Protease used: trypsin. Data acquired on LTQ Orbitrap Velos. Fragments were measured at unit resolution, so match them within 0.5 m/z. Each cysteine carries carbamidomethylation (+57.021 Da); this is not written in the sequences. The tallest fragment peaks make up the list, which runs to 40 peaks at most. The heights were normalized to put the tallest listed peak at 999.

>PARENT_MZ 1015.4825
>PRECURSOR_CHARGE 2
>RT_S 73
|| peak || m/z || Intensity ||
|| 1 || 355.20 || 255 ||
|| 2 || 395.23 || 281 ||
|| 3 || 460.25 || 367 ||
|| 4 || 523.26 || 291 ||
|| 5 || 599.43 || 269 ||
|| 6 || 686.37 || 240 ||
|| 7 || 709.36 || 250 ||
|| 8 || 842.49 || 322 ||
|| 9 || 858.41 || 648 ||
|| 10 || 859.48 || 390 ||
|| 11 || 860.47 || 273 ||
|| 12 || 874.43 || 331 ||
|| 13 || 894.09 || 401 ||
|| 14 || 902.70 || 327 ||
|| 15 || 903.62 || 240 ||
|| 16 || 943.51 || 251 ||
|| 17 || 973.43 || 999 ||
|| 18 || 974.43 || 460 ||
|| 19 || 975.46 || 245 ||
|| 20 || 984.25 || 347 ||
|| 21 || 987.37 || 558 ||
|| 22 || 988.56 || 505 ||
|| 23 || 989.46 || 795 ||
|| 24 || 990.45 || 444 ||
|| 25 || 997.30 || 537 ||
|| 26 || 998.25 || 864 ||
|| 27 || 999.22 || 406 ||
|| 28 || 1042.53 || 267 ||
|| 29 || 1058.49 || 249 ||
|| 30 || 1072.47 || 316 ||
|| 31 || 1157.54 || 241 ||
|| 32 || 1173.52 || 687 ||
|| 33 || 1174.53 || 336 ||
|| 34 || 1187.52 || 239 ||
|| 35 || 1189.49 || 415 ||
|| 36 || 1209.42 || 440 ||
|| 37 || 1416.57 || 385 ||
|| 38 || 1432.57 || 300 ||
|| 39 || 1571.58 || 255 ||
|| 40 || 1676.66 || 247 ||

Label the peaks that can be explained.
395.23 y3+
523.26 y4+
686.37 y5+
858.41 y7+
973.43 y8+
1072.47 y9+
1173.52 y10+
902.70 y15++
355.20 b3+
599.43 b5+
859.48 y7+ iso1
974.43 y8+ iso1
1174.53 y10+ iso1

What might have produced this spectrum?
LIQLMEETVDGDYQTFK (confidence 0.90)

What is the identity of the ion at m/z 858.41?
m/z 858.41 is y7+: the last 7 residues (GDYQTFK), charge 1+.

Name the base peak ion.
m/z 973.43 corresponds to y8+, i.e. the last 8 residues (DGDYQTFK), charge 1+.

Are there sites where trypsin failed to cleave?
The peptide contains none.

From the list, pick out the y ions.
y3, y4, y5, y7, y8, y9, y10 and y15.